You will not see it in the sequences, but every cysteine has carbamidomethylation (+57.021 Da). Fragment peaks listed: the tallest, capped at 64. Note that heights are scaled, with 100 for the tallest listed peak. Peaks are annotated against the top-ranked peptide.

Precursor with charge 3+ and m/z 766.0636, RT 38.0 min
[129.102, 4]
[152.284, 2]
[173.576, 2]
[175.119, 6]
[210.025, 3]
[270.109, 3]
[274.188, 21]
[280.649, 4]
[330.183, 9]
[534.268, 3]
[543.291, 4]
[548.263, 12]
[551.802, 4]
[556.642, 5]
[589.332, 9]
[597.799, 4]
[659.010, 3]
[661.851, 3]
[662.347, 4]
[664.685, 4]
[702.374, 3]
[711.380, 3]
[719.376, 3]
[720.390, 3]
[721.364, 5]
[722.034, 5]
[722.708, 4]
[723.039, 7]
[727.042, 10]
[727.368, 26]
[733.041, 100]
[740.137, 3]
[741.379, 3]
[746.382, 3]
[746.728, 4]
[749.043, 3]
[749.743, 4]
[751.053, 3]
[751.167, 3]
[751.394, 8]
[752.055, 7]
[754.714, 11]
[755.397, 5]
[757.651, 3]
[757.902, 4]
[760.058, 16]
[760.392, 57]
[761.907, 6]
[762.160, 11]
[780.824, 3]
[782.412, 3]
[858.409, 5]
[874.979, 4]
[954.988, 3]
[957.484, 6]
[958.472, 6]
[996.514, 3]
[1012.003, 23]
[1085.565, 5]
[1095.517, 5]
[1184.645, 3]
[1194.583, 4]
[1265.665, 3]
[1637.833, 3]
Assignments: y2+ at 274.188, y5++ at 330.183, y9++ at 551.802, y12++ at 720.390, b9+ at 958.472, b10+ at 1095.517, b10++ at 548.263, b11+ at 1194.583, b11++ at 597.799, b12++ at 661.851, b13++ at 711.380, b15+ at 1637.833, b18++ at 1012.003, y7-NH3+ at 858.409, y8-NH3+ at 957.484, y9-NH3+ at 1085.565, y9-NH3++ at 543.291, y10-NH3+ at 1184.645, y15-NH3++ at 874.979, y17-NH3++ at 996.514, b3-H2O+ at 270.109, b13-H2O++ at 702.374, b14-NH3++ at 746.382, parent-H2O+++ at 760.058, parent-NH3+++ at 760.392, b12++ isotope at 662.347
Leading candidate: [Acetyl]-ASSNEARVTHVKVSENRDRV, probable, 90%
Elemental formula: C93H158N34O34
Monoisotopic mass: 2295.1680 Da
Mass error: +0.4 ppm
Explained intensity: 42%
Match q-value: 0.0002
From protein: Uncharacterized protein LOC113496134 (LOC113496134, A0A7E5VRY9)
Residues: 2-21
Observed mass: 2295.169 Da
Order not fixed by the main ion series: A1-V8, S14-E15, N16-D18, R19-V20

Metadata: The analysed material came from Trichoplusia ni. Sample conditions: strain: High Five cells; material: purified recombinant human UBR4/KCMF1/CALM1 complex with copurified insect proteins; extract: HisTrap affinity and size-exclusion purification. The enzyme used for digestion was Asp-N. Tandem mass spectra were obtained on Orbitrap Exploris 480 by means of HCD fragmentation.